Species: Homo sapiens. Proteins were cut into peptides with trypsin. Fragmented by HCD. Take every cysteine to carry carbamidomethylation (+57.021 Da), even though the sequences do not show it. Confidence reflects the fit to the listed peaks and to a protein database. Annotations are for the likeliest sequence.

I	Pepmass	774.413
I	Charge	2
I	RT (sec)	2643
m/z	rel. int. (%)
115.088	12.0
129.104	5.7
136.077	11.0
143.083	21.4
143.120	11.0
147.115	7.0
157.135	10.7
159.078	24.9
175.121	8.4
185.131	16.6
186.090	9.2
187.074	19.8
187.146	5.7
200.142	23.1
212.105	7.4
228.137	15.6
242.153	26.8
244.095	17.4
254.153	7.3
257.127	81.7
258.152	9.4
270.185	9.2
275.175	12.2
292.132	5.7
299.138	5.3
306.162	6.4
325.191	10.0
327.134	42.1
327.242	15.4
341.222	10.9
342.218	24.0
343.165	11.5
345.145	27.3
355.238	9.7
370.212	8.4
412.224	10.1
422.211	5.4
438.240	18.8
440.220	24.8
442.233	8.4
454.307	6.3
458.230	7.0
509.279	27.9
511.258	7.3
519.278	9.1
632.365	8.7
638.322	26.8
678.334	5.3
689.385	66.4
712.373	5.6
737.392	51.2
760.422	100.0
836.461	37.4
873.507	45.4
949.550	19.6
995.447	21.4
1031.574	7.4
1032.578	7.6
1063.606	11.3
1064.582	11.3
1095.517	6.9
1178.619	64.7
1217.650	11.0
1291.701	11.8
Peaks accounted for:
y1 +K: 147.115
y2 +Q: 275.175
y3 +Y: 438.240
y4 +A: 509.279
y5 +E: 638.322
y6 +V: 737.392
y7 +V: 836.461
y8 +L: 949.550
y9 +N(deam): 1064.582
y10 +N: 1178.619
y11 +L: 1291.701
b2 +AA: 143.083
b3 +N: 257.127
b4 +L: 370.212
b7 +NN(deam)L: 712.373
y1-H2O: 129.104
a2: 115.088
a4: 342.218
internal LNN(deam): 343.165
internal NN(deam)LV: 442.233
Imm-Y: 136.077
Interpretation: AANLNN(deam)LVVEAYQK
Confidence in the match: low
Other possibilities: AANLN(deam)NLVVEAYQK (low)
Source protein: Integrin beta-8 (ITGB8, P26012)
Species: Homo sapiens
Precursor neutral mass: 1546.811 Da